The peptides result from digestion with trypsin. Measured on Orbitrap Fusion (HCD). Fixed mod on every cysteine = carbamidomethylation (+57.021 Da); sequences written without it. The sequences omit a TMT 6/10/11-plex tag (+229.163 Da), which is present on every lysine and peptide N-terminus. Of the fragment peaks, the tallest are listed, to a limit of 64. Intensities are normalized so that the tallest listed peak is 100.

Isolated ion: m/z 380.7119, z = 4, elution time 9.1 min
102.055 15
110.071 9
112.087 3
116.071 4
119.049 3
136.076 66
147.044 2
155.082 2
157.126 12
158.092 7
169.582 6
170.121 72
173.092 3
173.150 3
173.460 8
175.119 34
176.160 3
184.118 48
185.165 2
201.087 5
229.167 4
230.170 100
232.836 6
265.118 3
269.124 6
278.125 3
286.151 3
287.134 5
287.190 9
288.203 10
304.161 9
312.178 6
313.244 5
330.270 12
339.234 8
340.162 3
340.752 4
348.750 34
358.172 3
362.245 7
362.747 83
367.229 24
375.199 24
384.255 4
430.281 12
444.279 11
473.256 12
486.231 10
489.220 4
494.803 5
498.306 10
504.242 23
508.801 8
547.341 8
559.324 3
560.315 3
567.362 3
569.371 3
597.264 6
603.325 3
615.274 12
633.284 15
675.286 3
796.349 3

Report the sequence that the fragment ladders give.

For precursor m/z 380.7119 and charge 4+: neutral mass 1518.818 Da.

y ladder, read from the C-terminal end, beginning with water plus a proton (19.018):
y1 175.119: +156.101 = R
y2 304.161: +129.042 = E
y3 375.199: +71.038 = A
y4 504.242: +129.043 = E
y5 633.284: +129.042 = E
y6 796.349: +163.065 = Y
The gap from the last y ion to the whole peptide (MH+) is 723.48, which corresponds to a gap (could be H + K(+229.16), after taking off the terminal +229.16, in either order)

That gives <723.48>YEEAER; these steps do not settle the rest.

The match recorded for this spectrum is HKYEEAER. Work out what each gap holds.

Gap 723.48 -> (+229.16)-HK(+229.16) (723.480)
Calculated mass 1518.820 Da; observed 1518.818 Da.

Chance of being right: 99%
Ions assigned: [(102.055, "immonium E"), (110.071, "immonium H"), (112.087, "immonium R-NH3"), (136.076, "immonium Y"), (158.092, "y1-NH3"), (173.092, "int(EA-CO)"), (175.119, "y1"), (184.118, "b1^2"), (201.087, "int(EA)"), (230.170, "intact tag"), (286.151, "y2-H2O"), (287.134, "y2-NH3"), (304.161, "y2"), (339.234, "a1"), (358.172, "y3-NH3"), (362.747, "b2^2"), (367.229, "b1"), (375.199, "y3"), (444.279, "b3^2"), (486.231, "y4-H2O"), (504.242, "y4"), (508.801, "b4^2"), (615.274, "y5-H2O"), (633.284, "y5"), (796.349, "y6")]